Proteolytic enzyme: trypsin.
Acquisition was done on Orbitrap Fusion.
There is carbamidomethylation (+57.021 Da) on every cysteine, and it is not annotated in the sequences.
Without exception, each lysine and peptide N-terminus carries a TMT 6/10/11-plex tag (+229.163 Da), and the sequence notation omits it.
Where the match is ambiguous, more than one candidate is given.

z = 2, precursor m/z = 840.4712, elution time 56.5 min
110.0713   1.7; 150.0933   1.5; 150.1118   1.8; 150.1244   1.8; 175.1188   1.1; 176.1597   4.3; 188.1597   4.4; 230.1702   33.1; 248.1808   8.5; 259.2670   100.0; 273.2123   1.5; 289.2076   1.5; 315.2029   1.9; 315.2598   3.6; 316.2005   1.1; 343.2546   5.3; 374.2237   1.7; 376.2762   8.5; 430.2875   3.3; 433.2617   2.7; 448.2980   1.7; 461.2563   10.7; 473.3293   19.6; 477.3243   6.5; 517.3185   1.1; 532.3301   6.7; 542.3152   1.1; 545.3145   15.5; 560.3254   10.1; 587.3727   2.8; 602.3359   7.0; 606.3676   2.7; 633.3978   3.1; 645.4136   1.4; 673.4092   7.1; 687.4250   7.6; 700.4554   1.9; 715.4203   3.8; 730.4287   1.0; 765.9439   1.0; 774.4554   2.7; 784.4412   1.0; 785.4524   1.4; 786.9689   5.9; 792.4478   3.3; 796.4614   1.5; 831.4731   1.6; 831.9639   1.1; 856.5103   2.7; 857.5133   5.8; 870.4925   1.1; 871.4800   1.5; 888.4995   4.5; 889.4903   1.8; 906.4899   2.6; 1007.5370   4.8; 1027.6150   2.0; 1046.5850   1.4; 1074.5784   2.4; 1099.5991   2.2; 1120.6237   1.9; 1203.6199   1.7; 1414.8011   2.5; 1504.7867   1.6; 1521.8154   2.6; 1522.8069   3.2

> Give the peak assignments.
230.1702: cleaved tag, 461.2563: b3+, 560.3254: b4+, 376.2762: y1+, 673.4092: b5+, 532.3301: a4+, 477.3243: y2+, 1007.5370: y6+, 888.4995: b7+, 792.4478: y4+, 606.3676: y3+, 433.2617: a3+, 774.4554: b6+, 906.4899: y5+, 1074.5784: b8+, 1120.6237: y7+, 1203.6199: b9+, 374.2237: b2+, 831.4731: precursor-H2O++, 871.4800: b7-NH3+, 289.2076: a1+, 645.4136: a5+, 1046.5850: a8+, 542.3152: b4-H2O+, 870.4925: b7-H2O+, 831.9639: precursor-NH3++

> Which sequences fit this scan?
SGSVITNWETK (confidence 99%)

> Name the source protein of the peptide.
Probable NADH-dependent butanol dehydrogenase 1 (yugJ, O05239), residues 148 to 158.

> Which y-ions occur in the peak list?
y1, y2, y3, y4, y5, y6 and y7.